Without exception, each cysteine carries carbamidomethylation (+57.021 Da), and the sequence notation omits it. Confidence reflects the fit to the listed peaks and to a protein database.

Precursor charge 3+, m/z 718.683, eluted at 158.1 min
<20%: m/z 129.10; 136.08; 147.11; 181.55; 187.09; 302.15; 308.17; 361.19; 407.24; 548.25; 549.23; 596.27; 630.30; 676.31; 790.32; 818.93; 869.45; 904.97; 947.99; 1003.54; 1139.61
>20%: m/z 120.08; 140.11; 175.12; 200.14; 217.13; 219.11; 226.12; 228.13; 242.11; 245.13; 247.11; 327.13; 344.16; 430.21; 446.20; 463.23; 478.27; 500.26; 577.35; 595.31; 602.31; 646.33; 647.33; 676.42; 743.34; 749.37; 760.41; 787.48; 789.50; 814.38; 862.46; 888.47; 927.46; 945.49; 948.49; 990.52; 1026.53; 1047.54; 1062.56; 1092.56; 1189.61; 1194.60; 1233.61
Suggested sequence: EANMK(+56.03)CPQIVIAFYEER (confidence 40%)
Interpreted peaks: 175.12 is y1, 596.27 is y4, 743.34 is y5, 814.38 is y6, 927.46 is y7, 1026.53 is y8, 1139.61 is y9, 630.30 is b5, 790.32 is b6, 120.08 is imm. F, 136.08 is imm. Y

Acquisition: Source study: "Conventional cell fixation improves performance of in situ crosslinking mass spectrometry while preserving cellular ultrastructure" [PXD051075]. Species listed for the study: Escherichia coli and Homo sapiens. Sample details: strain: A549; material: cells; treatment: no fixation; dose: 1 mM labeling reagent; time: 30 min labeling; medium: Ham's F-12K with 10% FBS. The digest was prepared with trypsin. Which instrument and fragmentation? Orbitrap Eclipse and HCD.